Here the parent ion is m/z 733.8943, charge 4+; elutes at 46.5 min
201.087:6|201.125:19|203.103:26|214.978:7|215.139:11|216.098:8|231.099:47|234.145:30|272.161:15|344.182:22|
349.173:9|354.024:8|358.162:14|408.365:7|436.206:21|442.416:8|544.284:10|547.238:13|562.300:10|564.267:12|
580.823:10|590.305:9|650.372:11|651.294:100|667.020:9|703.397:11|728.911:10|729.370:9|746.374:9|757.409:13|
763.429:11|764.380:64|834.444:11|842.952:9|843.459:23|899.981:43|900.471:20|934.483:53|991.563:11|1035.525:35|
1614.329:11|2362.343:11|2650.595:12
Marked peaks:
y2: 234.145
y3: 349.173
y4: 436.206
y5: 564.267
y6: 651.294
y7: 764.380
y9: 934.483
y10: 1035.525
b2: 231.099
b3: 344.182
b7: 757.409
b13++: 728.911
b15++: 842.952
b15+++: 562.300
b16++: 899.981
b18+++: 667.020
b25+++: 900.471
y5-NH3: 547.238
y7-H2O: 746.374
b15-NH3++: 834.444
a2: 203.103
internal VT: 201.125
internal SQ: 216.098
internal TGL: 272.161
internal Q(deam)VE: 358.162
Possible identities:
* TELADKVTKLQ(deam)VELDNVTGLLSQSDSK [fair, 70%]
* TELADKVTKLQVELDN(deam)VTGLLSQSDSK [speculative, 25%]
Source protein: Myosin-9 (MYH9, P35579); Protein's organism: Homo sapiens; Measured neutral mass: 2931.548 Da

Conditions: Sample source (organism): Homo sapiens. Conditions of this sample: material: primary hepatic stellate cells; treatment: recombinant His-tagged TSG-6; time: 2 h; extract: anti-His tag co-immunoprecipitation. The protease here was trypsin. Tandem mass spectra were obtained on Orbitrap Fusion by means of HCD fragmentation.